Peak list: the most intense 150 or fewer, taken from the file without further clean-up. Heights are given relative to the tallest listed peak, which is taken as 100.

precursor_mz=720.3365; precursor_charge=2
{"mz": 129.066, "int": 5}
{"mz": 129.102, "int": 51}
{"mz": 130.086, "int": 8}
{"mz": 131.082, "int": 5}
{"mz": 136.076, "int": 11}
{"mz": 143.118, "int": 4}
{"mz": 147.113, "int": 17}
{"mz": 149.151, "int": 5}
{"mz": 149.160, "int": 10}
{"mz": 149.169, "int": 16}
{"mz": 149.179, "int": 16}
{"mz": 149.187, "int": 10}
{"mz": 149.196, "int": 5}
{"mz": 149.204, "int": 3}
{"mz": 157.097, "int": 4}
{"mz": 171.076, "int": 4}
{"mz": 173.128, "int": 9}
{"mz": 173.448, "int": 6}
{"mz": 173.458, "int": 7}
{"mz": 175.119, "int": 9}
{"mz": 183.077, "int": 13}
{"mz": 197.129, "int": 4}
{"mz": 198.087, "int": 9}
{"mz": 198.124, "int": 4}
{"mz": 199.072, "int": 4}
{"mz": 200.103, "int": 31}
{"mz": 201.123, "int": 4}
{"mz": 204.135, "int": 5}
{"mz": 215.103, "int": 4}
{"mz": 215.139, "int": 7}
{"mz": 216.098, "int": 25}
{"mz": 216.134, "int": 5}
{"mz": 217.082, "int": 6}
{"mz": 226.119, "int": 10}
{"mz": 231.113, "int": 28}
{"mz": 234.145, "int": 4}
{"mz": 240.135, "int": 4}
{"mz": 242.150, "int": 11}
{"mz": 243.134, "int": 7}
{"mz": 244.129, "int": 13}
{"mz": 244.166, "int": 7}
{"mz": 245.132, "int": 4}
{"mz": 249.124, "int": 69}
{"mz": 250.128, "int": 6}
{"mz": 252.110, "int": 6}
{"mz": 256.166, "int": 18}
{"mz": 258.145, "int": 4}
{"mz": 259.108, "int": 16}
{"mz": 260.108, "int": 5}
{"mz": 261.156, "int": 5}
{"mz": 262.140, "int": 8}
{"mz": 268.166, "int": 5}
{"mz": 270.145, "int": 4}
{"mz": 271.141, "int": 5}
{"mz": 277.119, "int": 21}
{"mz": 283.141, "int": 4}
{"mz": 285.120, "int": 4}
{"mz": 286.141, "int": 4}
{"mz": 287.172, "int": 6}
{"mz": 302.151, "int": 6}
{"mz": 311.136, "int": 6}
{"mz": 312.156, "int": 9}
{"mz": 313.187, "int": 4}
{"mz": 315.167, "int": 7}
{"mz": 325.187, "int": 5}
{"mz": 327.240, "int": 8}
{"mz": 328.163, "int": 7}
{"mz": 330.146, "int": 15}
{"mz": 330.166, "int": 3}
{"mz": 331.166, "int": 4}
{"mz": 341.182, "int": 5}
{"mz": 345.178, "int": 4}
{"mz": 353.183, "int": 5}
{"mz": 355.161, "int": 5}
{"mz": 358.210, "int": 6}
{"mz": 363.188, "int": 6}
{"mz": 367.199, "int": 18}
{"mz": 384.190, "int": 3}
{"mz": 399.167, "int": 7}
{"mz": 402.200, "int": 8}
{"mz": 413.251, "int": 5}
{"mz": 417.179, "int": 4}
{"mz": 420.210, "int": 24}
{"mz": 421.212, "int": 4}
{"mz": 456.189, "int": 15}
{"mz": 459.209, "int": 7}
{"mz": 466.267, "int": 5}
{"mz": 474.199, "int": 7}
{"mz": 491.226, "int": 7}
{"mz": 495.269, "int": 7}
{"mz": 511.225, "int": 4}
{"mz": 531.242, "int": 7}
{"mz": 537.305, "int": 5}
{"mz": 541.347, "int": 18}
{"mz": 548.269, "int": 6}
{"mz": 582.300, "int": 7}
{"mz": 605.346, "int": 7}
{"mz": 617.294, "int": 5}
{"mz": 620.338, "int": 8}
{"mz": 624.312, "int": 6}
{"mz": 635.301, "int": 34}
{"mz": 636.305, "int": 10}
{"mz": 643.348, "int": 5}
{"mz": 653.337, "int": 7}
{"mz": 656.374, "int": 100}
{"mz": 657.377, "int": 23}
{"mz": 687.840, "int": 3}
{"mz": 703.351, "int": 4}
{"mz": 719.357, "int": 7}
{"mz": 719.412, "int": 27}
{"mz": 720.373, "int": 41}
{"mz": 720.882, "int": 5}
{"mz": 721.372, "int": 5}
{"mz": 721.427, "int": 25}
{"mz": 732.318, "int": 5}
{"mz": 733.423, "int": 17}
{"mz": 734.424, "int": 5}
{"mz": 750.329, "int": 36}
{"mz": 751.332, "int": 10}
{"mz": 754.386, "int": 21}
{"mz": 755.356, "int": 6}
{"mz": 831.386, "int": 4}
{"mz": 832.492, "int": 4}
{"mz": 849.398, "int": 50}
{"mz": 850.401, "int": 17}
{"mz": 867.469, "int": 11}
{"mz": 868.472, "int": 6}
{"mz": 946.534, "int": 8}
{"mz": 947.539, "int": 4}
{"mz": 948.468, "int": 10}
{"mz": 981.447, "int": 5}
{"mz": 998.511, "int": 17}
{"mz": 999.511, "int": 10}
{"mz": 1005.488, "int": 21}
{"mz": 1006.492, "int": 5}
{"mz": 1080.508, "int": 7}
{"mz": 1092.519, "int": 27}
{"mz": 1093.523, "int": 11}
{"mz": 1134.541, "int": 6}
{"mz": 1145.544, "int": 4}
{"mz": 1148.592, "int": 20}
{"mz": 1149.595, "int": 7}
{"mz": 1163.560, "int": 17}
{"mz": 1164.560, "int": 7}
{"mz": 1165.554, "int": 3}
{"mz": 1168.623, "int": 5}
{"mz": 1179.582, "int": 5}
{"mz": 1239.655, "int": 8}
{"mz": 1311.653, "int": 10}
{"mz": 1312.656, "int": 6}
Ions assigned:
147.113  y_1 +K
262.140  y_2 +D
363.188  y_3 +T
420.210  y_4 +G
548.269  y_5 +Q
635.301  y_6 +S
750.329  y_7 +N(+0.98)
849.398  y_8 +V
948.468  y_9 +V
1005.488  y_10 +G
1092.519  y_11 +S
1163.560  y_12 +A
277.119  b_2 +EF
129.102  y_1-H2O
130.086  y_1-NH3
244.129  y_2-H2O
345.178  y_3-H2O
402.200  y_4-H2O
531.242  y_5-NH3
617.294  y_6-H2O
732.318  y_7-H2O
831.386  y_8-H2O
1145.544  y_12-H2O
259.108  b_2-H2O
330.146  b_3-H2O
417.179  b_4-H2O
474.199  b_5-H2O
249.124  a_2
198.087  int(ASG-H2O)
216.098  int(ASG)
256.166  int(GVV)
315.167  int(ASGV)
245.132  y_2-H2O iso1
250.128  a_2 iso1
421.212  y_4 iso1
636.305  y_6 iso1
751.332  y_7 iso1
850.401  y_8 iso1
1006.492  y_10 iso1
1093.523  y_11 iso1
1164.560  y_12 iso1
1165.554  y_12 iso2
First choice: EFASGVVN(+0.98)SQGTDK
How sure: 0.99
PTMs: deamidation on N8
Molecular formula: C60H94N16O25
Share of listed intensity explained: 39%
Bond coverage: 12 of 13
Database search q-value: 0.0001
Organism: Fusobacterium nucleatum
Neutral mass: 1438.658 Da
Residues the ladder does not order: E1-F2

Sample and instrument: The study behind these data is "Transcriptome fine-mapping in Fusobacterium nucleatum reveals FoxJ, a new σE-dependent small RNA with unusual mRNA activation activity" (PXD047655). The analysed material came from Fusobacterium nucleatum subsp. nucleatum ATCC 23726. The protein sample was treated with trypsin for digestion. Acquisition: HCD on Orbitrap Fusion.